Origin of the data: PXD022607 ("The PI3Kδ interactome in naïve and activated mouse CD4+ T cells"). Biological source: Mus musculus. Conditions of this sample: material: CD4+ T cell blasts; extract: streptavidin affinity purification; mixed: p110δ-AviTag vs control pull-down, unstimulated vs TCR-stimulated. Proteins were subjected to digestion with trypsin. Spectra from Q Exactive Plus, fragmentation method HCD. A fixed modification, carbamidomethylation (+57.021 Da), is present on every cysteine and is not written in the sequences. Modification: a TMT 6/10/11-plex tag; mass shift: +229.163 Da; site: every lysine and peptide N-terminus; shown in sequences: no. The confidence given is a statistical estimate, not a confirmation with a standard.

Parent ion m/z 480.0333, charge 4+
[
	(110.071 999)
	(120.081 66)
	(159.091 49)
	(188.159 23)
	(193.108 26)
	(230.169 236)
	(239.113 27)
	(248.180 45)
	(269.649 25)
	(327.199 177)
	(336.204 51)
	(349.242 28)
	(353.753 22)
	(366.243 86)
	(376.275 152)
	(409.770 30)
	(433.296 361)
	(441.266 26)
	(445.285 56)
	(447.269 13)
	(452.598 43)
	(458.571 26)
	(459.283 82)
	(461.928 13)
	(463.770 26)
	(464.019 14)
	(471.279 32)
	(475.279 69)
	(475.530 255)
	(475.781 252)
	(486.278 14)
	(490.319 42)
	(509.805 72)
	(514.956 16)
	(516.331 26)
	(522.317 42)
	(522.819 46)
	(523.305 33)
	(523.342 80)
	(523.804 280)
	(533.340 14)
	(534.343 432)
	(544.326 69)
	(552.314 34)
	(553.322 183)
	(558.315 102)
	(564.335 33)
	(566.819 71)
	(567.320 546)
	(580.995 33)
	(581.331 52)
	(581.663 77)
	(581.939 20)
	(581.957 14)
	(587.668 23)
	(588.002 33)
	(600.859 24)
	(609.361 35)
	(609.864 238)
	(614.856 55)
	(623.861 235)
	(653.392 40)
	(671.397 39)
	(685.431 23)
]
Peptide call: SGKWESLHTGK
Reliability: confident, 99%
Modified residues: only the fixed ones
Elemental formula: C78[13C]12H144N19[15N]3O23
Calculated mass: 1916.1088 Da
Precursor error: -2.5 ppm
Intensity explained: 70%
Bonds covered: 8 of 10
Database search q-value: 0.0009
Protein: Thyroid hormone receptor-associated protein 3 (Thrap3, Q569Z6)
Protein positions: 466-476
Ions assigned:
  110.07 Imm-H
  159.09 Imm-W
  230.17 intact tag
  239.11 int HT
  327.20 y4-H2O++
  336.20 y4++
  366.24 b3++
  376.28 y1
  433.30 y2
  459.28 b4++
  461.93 b8+++
  475.53 p-H2O++++
  475.78 p-NH3++++
  516.33 y3-H2O
  523.80 b5++
  534.34 y3
  558.32 b6-H2O++
  567.32 b6++
  614.86 b7-H2O++
  623.86 b7++
  653.39 y4-H2O
  671.40 y4